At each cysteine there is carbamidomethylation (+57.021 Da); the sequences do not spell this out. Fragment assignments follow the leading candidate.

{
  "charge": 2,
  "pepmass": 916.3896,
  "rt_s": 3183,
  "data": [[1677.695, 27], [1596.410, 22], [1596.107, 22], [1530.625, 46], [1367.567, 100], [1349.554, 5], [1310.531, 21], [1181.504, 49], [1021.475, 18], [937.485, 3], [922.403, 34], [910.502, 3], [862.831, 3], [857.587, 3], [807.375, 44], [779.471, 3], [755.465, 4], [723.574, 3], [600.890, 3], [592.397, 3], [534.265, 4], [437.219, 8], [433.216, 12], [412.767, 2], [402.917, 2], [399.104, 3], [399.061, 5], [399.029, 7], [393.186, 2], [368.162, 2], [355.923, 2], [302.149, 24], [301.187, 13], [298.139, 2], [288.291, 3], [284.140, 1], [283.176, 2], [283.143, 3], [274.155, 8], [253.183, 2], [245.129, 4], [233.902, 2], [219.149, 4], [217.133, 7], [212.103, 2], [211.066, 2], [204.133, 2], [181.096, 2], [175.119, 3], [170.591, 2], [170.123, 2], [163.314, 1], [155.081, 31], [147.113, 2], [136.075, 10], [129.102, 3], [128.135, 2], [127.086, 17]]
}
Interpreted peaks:
y12: 1367.567
y10: 1181.504
y13: 1530.625
y7: 807.375
y8: 922.403
b2: 155.081
y14: 1677.695
b3: 302.149
y11: 1310.531
y9: 1021.475
a2: 127.086
y4: 433.216
imm Y: 136.075
a3: 274.155
PF-CO internal: 217.133
y12-H2O: 1349.554
y5: 534.265
PF internal: 245.129
y1: 175.119
FYG internal: 368.162
b3-H2O: 284.140
Leading candidate: GPFYGECVDCLTSGNR - 99%
Modifications: only the fixed ones
Chemical formula: C76H114N22O27S2
Precursor mass error: -1.0 ppm
Matched intensity: 75%
Backbone bonds with an ion: 11 of 15
From protein: UPF0506 domain-containing protein (c18731_g1_i1, A0A146MG43)
Position in protein: 50-65

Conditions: Sampled organism(s): Schistosoma mansoni. The sample: material: esophageal fragment of adult worm; time: adult, 45 days after mouse infection. Digestion of the proteins employed trypsin. Tandem mass spectra were obtained on Q Exactive HF.